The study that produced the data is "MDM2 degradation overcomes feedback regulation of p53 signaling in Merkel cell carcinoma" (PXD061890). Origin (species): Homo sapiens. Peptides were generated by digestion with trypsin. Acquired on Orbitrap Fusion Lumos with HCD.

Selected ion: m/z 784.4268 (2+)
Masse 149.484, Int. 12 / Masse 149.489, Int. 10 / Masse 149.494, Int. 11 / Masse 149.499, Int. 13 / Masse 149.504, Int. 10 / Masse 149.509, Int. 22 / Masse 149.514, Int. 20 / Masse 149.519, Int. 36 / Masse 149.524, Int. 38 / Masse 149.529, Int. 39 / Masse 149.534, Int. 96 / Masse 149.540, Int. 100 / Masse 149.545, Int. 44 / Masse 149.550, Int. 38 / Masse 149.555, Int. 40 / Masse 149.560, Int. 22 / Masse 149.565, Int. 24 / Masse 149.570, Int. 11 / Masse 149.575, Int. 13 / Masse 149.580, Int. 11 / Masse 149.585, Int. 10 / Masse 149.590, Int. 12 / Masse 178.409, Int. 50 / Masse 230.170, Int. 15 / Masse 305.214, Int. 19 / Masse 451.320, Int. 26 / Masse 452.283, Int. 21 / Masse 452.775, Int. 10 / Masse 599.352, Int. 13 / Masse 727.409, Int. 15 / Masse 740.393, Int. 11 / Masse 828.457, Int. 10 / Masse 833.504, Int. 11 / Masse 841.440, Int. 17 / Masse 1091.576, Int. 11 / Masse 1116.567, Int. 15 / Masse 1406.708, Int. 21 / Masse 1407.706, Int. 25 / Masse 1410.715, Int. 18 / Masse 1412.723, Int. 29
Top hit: (+304.21)-FFQTC(+57.02)EK(+304.21) (prob. 90%)
Molecular formula: C59[13C]14H112N12[15N]4O19S
Precursor error: +1.8 ppm
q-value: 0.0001
Organism: Homo sapiens
Interpreted peaks:
y1: 451.320
y3: 740.393
y4: 841.440
y6: 1116.567
b1: 452.283
b2: 599.352
b3: 727.409
b4: 828.457
tag ion: 305.214